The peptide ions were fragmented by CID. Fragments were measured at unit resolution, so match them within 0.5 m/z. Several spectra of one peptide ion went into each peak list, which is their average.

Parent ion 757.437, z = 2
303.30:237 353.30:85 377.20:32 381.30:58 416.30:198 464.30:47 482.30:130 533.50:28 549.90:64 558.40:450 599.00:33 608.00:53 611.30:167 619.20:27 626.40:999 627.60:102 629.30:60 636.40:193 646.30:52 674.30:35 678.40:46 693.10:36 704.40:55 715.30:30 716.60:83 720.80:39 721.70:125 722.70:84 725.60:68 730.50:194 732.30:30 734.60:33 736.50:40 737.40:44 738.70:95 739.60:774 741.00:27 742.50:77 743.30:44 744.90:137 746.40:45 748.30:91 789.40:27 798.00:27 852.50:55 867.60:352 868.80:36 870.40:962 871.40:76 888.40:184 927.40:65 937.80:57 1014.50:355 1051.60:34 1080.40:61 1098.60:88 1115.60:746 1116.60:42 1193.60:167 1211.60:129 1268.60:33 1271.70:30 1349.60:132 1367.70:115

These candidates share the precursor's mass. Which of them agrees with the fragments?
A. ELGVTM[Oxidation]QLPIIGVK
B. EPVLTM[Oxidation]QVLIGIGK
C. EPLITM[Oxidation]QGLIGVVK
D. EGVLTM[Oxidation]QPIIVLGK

Select A (ELGVTM[Oxidation]QLPIIGVK). The b and y ions that match come to 17 for A, 2 for B, 3 for C and 9 for D.

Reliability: 0.99
Assigned peaks: y3 = 303.30, y4 = 416.30, y6 = 626.40, y7 = 739.60, y8 = 867.60, y9 = 1014.50, y10 = 1115.60, y10²⁺ = 558.40, y11²⁺ = 608.00, y12 = 1271.70, y12²⁺ = 636.40, y13²⁺ = 693.10, b8 = 888.40, b10 = 1098.60, b11 = 1211.60, b12 = 1268.60, b13 = 1367.70, b4-H2O = 381.30, b5-H2O = 482.30, b6-H2O = 629.30, b8-H2O = 870.40, b11-H2O = 1193.60, a6 = 619.20, precursor-H2O²⁺ = 748.30, y6+i = 627.60, y10+i = 1116.60